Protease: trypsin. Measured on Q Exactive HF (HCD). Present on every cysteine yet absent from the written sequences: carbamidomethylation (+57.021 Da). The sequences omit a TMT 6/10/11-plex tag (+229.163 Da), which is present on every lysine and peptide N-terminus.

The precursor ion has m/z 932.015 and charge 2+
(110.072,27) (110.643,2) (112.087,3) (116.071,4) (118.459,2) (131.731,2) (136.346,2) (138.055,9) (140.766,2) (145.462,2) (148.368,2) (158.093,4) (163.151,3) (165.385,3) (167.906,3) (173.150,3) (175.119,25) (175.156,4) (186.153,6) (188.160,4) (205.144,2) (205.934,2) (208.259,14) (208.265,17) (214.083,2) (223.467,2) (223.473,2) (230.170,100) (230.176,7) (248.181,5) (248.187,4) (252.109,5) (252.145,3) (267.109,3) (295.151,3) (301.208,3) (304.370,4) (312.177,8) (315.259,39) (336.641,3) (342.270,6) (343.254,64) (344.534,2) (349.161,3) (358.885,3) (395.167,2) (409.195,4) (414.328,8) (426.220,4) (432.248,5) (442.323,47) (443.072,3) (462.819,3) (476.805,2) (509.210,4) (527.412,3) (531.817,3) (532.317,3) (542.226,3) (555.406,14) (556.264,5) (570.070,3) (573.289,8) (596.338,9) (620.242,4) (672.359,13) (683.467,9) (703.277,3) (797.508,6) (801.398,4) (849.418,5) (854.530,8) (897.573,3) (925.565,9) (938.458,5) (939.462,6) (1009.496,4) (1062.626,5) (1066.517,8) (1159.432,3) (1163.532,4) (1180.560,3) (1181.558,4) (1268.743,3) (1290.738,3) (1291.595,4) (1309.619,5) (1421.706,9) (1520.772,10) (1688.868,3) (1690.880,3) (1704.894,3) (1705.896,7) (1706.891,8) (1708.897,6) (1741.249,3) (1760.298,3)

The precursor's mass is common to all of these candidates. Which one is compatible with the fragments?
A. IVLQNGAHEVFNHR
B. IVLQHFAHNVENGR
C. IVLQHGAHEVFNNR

A = IVLQNGAHEVFNHR. Number of matched b and y ions: 23 for A, 8 for B and 8 for C.

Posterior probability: 99%
Explained peaks: y1 (175.119), y2 (312.177), y3 (426.220), y4 (573.289), y5 (672.359), y6 (801.398), y7 (938.458), y8 (1009.496), y9 (1066.517), y10 (1180.560), y12 (1421.706), y13 (1520.772), b1 (343.254), b2 (442.323), b3 (555.406), b4 (683.467), b5 (797.508), b6 (854.530), b7 (925.565), b8 (1062.626), b8++ (531.817), b9++ (596.338), b10 (1290.738), y1-NH3 (158.093), y2-NH3 (295.151), y3-NH3 (409.195), y4-NH3 (556.264), y10-NH3 (1163.532), y11-NH3 (1291.595), a1 (315.259), a2 (414.328), a3 (527.412), a7 (897.573), int(NH) (252.109), int(HE) (267.109), int(GAHE) (395.167), imm H (110.072), imm R-NH3 (112.087), intact tag (230.170), b8++ iso1 (532.317), y7 iso1 (939.462), y10 iso1 (1181.558)